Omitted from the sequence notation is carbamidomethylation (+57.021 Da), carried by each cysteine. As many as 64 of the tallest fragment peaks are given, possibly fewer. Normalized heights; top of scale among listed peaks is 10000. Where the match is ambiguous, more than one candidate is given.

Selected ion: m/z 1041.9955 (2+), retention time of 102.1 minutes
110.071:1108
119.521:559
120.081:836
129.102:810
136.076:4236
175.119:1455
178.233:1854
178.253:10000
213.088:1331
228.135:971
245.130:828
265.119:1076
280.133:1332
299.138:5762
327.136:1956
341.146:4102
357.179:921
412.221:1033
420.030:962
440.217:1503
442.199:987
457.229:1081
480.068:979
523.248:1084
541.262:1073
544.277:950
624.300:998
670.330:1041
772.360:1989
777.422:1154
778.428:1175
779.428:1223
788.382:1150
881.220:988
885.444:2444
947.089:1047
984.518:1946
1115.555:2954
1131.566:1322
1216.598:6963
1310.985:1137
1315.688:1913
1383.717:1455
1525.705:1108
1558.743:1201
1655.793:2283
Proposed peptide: YYTPDQVTMVINNSFYK (very high)
Mods: none; Calculated monoisotopic mass: 2081.9768 Da; Precursor mass error: -0.2 ppm; Bond coverage: 10 of 16
Labelled peaks: {"1216.598": "y_10", "299.138": "a_2", "136.076": "Imm-Y", "341.146": "int(PDQ)", "1115.555": "y_9", "885.444": "y_7", "1655.793": "y_14", "772.360": "y_6", "327.136": "b_2", "984.518": "y_8", "1315.688": "y_11", "440.217": "y_3-NH3", "213.088": "int(PD)", "1558.743": "y_13", "265.119": "int(YT)", "541.262": "int(PDQVT)", "228.135": "int(QV)", "544.277": "y_4", "120.081": "Imm-F", "129.102": "y_1-H2O"}

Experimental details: Species sampled: Moorella thermoacetica ATCC 39073. Experimental condition: strain: ATCC 39073. The proteins underwent trypsin digestion. Instrument = Orbitrap Fusion Lumos; fragmentation = HCD.